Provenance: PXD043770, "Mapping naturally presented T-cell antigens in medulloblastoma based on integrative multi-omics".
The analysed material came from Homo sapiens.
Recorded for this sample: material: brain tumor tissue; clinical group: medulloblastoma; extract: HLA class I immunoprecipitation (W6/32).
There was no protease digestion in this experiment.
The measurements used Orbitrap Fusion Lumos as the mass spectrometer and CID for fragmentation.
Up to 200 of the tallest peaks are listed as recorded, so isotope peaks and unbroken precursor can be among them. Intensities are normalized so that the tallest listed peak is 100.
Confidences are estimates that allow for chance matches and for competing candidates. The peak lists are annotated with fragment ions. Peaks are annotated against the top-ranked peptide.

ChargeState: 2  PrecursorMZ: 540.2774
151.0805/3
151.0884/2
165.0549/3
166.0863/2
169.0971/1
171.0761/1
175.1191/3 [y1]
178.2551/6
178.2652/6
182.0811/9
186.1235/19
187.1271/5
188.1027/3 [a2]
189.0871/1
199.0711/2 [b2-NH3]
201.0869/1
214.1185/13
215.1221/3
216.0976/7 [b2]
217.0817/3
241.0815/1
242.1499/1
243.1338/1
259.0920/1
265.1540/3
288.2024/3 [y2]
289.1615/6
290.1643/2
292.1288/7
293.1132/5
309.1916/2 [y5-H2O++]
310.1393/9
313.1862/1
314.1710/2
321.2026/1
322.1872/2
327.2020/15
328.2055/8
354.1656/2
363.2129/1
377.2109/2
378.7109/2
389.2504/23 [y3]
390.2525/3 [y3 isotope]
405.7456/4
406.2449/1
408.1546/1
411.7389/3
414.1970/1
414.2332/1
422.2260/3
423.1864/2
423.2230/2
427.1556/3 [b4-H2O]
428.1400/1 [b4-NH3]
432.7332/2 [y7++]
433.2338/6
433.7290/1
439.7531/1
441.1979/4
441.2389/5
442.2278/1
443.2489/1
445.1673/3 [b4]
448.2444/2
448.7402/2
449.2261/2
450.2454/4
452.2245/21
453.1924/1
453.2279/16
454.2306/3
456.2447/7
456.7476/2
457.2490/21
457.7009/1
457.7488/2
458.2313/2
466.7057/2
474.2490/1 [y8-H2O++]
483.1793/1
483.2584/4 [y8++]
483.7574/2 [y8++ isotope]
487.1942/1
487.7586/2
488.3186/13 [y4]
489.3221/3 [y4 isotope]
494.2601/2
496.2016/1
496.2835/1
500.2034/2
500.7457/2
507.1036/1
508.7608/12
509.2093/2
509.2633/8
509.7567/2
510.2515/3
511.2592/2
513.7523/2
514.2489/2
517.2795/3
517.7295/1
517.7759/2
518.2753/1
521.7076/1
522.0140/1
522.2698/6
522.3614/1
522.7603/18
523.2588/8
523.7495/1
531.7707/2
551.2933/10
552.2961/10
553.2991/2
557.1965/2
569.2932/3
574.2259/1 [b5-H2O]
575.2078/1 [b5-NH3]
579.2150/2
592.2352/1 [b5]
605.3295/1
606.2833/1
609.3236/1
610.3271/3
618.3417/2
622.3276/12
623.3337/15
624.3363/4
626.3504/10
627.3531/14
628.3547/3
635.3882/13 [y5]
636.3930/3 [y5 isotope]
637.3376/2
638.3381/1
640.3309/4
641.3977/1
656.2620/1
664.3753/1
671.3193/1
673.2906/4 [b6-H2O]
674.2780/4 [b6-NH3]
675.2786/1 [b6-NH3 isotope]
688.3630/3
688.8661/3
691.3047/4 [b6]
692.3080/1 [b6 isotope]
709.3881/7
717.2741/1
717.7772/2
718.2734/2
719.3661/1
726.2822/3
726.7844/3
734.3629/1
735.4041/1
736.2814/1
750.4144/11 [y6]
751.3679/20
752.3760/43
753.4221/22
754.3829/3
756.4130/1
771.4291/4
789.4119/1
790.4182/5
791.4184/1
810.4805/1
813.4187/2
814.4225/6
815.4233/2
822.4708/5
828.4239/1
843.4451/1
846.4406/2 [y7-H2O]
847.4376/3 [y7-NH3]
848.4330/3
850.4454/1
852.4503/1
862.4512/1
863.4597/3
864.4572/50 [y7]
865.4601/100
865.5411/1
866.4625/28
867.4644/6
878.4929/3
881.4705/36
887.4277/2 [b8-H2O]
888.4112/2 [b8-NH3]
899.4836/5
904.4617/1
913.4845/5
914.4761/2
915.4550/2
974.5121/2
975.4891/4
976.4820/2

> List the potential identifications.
{"NTNDFVTLR": 0.99}
Probably mixed in: NVIEAVYNR/2 at m/z 539.29, with 214.1185: b2 | 289.1615: y2 | 327.2020: b3 | 452.2245: y3 | 456.2447: b4 | 551.2933: y4 | 622.3276: y5 | 626.3504: b6 | 751.3679: y6 | 789.4119: b7